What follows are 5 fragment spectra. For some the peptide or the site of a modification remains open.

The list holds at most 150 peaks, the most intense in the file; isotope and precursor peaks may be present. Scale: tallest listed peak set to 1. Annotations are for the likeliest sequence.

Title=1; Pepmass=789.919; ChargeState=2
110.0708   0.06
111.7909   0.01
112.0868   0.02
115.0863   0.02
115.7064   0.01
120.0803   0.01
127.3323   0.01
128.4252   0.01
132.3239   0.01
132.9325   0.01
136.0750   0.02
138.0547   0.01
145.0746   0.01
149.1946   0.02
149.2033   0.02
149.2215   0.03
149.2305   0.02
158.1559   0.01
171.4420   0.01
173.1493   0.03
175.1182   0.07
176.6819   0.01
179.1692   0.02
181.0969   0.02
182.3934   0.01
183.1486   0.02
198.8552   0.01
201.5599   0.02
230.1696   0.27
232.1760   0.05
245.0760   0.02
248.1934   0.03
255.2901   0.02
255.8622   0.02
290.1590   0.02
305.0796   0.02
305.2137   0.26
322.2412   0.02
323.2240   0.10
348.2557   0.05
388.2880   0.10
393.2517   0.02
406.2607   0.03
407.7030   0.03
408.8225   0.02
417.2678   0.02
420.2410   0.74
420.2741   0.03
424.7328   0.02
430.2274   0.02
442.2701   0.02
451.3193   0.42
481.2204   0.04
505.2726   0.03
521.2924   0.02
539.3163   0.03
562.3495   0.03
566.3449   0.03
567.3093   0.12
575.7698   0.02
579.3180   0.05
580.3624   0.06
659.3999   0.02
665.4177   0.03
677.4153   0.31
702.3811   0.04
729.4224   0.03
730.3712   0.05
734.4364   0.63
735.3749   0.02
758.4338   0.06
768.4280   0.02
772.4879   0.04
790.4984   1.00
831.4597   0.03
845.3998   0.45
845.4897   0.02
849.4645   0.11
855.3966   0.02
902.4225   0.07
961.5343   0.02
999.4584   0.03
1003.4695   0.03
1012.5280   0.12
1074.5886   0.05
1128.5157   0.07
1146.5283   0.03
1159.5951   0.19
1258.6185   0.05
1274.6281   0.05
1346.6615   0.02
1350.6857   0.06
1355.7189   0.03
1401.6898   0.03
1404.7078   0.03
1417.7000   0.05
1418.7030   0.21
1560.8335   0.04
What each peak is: 420.2410 [b1], 734.4364 [y4], 845.3998 [b4], 451.3193 [y1], 677.4153 [y3], 305.2137 [whole tag], 1159.5951 [y7], 567.3093 [b2], 1012.5280 [y6], 849.4645 [y5], 1128.5157 [b7], 902.4225 [b5], 580.3624 [y2], 730.3712 [b3], 702.3811 [a3], 539.3163 [a2], 562.3495 [y2-H2O], 831.4597 [y5-H2O], 659.3999 [y3-H2O], 136.0750 [Y immonium], 120.0803 [F immonium]
Putative peptide: (+304.21)-N(+0.98)FYDGPEK(+304.21)
Est. probability: 99%
Modified residues: a TMTpro tag on the N-terminus, deamidation on N1 and a TMTpro tag on K8; Calculated mass: 1577.8223 Da; Backbone bonds with an ion: 7 of 7; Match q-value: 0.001

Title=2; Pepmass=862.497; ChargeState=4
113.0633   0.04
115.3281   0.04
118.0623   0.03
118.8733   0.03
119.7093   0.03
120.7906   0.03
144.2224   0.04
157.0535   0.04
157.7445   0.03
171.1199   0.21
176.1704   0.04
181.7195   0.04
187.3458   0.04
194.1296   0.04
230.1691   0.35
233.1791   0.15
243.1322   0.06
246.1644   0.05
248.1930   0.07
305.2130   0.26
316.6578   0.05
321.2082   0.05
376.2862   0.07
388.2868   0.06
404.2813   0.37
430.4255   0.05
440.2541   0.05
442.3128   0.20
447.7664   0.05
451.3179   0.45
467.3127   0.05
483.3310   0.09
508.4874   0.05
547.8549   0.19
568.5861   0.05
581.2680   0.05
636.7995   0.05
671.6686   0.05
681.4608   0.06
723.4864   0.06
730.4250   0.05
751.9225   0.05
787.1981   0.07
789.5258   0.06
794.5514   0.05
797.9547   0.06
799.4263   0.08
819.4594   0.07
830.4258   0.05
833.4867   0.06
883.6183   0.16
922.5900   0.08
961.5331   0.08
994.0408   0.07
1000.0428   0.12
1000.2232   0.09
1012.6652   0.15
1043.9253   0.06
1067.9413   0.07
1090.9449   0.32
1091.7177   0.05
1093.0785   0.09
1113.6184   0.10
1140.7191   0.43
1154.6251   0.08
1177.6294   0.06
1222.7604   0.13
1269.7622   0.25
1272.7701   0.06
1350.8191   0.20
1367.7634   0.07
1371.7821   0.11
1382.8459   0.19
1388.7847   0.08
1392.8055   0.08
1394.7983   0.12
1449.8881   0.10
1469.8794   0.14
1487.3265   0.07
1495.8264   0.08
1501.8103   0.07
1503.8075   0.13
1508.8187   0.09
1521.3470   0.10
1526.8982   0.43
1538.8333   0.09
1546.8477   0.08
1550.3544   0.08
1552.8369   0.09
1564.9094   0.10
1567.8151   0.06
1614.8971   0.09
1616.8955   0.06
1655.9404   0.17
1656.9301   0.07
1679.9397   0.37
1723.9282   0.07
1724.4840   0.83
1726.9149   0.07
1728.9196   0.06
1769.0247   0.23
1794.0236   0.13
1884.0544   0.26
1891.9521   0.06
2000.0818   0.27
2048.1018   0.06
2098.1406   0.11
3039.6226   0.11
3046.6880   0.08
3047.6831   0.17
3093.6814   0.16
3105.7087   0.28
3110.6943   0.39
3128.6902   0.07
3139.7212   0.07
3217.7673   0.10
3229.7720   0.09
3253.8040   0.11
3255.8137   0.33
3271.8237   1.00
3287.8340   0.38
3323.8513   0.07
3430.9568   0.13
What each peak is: 451.3179 [y1], 1140.7191 [y4], 1526.8982 [y8], 305.2130 [whole tag], 1884.0544 [y11], 1269.7622 [y5], 1769.0247 [y10], 442.3128 [y2++], 1382.8459 [y6], 1655.9404 [y9], 883.6183 [y2], 1012.6652 [y3], 1469.8794 [y7], 1000.0428 [y12++], 2098.1406 [y13], 1656.9301 [y9 isotope], 2048.1018 [b13-NH3]
Putative peptide: (+304.21)-IK(+304.21)LEQ(+0.98)QVDDLEGSLEQEK(+304.21)K(+304.21)
Est. probability: 50%
Other candidates: (+304.21)-IK(+304.21)LEQQ(+0.98)VDDLEGSLEQEK(+304.21)K(+304.21) (confidence 30%); (+304.21)-IK(+304.21)LEQQVDDLEGSLEQEK(+304.21)K(+304.21) picked at isotope +1 (confidence 10%)

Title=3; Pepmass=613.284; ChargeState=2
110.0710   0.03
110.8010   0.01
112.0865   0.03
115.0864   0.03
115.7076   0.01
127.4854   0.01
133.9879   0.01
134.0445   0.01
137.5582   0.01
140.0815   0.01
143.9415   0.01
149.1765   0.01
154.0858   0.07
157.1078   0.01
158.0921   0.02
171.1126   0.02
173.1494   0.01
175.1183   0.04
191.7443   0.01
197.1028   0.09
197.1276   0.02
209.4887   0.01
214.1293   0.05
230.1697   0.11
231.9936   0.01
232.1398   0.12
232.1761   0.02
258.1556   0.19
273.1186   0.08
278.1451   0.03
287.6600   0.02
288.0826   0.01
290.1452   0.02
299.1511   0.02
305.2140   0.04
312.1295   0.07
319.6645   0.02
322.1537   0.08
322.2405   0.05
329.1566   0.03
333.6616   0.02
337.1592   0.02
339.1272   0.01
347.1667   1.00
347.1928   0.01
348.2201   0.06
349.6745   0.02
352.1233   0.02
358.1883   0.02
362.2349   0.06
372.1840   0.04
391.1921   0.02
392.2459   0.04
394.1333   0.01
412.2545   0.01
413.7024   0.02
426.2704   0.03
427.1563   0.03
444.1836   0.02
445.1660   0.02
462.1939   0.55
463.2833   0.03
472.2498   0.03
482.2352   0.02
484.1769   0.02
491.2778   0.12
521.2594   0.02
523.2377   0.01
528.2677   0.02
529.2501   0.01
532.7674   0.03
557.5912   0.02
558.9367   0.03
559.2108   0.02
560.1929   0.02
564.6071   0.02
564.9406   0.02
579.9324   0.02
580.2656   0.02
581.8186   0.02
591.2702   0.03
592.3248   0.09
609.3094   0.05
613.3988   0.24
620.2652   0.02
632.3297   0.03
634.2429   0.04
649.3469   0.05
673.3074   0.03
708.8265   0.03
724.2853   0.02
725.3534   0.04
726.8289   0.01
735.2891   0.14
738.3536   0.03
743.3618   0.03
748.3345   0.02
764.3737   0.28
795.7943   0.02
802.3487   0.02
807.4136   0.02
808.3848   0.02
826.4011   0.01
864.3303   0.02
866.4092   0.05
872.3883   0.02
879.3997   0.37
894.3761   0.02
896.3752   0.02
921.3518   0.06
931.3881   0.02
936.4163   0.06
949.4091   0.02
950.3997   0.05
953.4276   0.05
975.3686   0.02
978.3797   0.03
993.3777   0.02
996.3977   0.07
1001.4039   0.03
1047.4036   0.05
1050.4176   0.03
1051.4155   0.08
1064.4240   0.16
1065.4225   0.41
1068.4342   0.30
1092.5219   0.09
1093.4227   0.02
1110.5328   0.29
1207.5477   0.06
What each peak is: 347.1667 [y3], 462.1939 [y4], 879.3997 [b6], 764.3737 [b5], 735.2891 [y7], 491.2778 [b2], 1092.5219 [b8], 592.3248 [b3], 273.1186 [y2-NH3], 362.2349 [b1], 936.4163 [b7], 214.1293 [int(GR)], 649.3469 [b4], 305.2140 [whole tag], 634.2429 [y6], 329.1566 [y3-H2O], 112.0865 [R-NH3 immonium], 463.2833 [a2], 290.1452 [y2], 445.1660 [y4-NH3], 444.1836 [y4-H2O], 560.1929 [y5-NH3], 559.2108 [y5-H2O], 864.3303 [y8], 288.0826 [int(GDD)]
Putative peptide: (+304.21)-GETGDDGRD
Est. probability: 99%
Modified residues: a TMTpro tag on the N-terminus; Calculated mass: 1224.5543 Da; Backbone bonds with an ion: 8 of 8; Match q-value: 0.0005; Cleavage: one end was not made by the enzyme

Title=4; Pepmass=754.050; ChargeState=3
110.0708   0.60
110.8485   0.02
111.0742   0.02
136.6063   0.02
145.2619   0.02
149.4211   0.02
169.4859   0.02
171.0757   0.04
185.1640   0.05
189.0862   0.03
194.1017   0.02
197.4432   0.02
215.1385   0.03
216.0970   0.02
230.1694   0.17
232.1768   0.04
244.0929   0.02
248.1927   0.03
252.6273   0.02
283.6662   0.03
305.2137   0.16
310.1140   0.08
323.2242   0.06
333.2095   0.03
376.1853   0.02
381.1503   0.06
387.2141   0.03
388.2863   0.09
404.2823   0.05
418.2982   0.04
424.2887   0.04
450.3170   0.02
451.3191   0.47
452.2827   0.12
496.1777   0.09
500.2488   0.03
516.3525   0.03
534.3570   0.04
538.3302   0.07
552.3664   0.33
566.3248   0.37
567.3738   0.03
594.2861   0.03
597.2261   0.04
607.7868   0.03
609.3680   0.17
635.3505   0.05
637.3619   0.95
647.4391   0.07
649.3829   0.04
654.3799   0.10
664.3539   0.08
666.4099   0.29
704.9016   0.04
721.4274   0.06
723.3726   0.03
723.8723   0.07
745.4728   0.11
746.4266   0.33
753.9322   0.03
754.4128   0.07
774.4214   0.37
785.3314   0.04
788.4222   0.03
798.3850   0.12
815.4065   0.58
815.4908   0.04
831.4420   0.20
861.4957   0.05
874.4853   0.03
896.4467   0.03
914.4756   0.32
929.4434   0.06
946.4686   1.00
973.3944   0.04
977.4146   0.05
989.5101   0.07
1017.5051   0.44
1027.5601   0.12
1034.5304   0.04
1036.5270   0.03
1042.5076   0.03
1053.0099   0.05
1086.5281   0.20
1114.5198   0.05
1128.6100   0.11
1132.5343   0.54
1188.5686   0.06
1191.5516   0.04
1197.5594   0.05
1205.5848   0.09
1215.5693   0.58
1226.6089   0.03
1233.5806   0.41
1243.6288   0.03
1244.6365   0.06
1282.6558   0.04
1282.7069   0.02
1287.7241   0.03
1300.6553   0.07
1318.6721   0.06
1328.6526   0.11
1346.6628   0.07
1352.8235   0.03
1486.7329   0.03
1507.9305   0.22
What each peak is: 946.4686 [b6], 637.3619 [b3], 110.0708 [H immonium], 1215.5693 [b9-H2O], 815.4065 [y4], 1132.5343 [b8], 451.3191 [y1], 1017.5051 [b7], 1233.5806 [b9], 566.3248 [b2], 774.4214 [b4], 552.3664 [y2], 746.4266 [a4], 914.4756 [y5], 666.4099 [y3], 831.4420 [b5], 609.3680 [a3], 305.2137 [whole tag], 1027.5601 [y6], 798.3850 [y4-NH3], 452.2827 [b1], 1328.6526 [b10-H2O], 1128.6100 [y7], 1205.5848 [a9], 310.1140 [int(HGD)], 1346.6628 [b10], 989.5101 [a7], 538.3302 [a2], 1318.6721 [a10], 381.1503 [int(AHGD)], 929.4434 [b6-NH3], 1114.5198 [b8-H2O], 649.3829 [y3-NH3], 424.2887 [a1], 534.3570 [y2-H2O], 215.1385 [int(TI)], 723.3726 [b11++], 500.2488 [b7-H2O++], 1226.6089 [y8-NH3], 1243.6288 [y8], 111.0742 [H immonium isotope], 244.0929 [int(GDA)], 216.0970 [int(NT)]
Putative peptide: [+304.2071]-FNAHGDAN[+0.9840]TIVC[+45.9877]NTK[+304.2071]
Est. probability: 90%

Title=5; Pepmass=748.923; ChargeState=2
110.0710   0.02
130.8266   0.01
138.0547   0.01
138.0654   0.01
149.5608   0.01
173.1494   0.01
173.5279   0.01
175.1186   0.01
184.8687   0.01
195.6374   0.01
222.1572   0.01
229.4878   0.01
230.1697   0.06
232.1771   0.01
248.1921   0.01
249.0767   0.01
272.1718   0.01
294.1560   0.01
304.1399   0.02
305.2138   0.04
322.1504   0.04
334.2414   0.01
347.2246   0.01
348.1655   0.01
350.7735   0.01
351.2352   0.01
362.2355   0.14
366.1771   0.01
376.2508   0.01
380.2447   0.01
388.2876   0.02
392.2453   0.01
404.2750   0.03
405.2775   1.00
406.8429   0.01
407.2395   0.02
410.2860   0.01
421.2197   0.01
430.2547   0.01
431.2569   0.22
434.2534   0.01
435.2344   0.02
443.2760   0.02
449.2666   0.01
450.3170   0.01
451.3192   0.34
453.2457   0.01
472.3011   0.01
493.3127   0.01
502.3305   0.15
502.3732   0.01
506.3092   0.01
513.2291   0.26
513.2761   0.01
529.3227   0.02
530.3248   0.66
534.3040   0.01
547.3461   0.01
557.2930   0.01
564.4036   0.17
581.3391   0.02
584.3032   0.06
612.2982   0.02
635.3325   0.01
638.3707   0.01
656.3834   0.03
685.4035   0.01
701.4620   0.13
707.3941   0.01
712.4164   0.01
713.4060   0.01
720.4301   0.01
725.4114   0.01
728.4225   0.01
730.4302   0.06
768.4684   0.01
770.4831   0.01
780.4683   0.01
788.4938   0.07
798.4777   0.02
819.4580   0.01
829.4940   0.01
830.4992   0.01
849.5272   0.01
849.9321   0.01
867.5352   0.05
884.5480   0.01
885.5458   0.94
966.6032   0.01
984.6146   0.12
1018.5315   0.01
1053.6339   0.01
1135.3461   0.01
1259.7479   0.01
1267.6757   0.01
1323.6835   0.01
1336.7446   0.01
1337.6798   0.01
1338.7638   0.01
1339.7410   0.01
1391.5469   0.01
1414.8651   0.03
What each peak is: 885.5458 [y5], 451.3192 [y1], 564.4036 [y2], 362.2355 [b1], 701.4620 [y3], 984.6146 [y6], 788.4938 [y4], 867.5352 [y5-H2O], 322.1504 [int(PSH)], 305.2138 [whole tag], 435.2344 [int(PSHI)], 110.0710 [H immonium], 443.2760 [y5++], 304.1399 [int(PSH-H2O)], 334.2414 [a1], 421.2197 [int(VPSH)], 770.4831 [y4-H2O], 966.6032 [y6-H2O]
Putative peptide: [+304.2071]-GC[+45.9877]VPSHIK[+304.2071] picked at isotope +2
Est. probability: 90%

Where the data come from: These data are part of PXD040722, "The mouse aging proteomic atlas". Species sampled: Mus musculus. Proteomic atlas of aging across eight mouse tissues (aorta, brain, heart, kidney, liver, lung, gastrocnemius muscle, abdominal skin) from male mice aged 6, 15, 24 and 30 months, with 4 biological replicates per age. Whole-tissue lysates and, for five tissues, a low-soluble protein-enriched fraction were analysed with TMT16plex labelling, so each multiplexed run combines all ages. Digest: trypsin. Spectrometer: Orbitrap Fusion Lumos.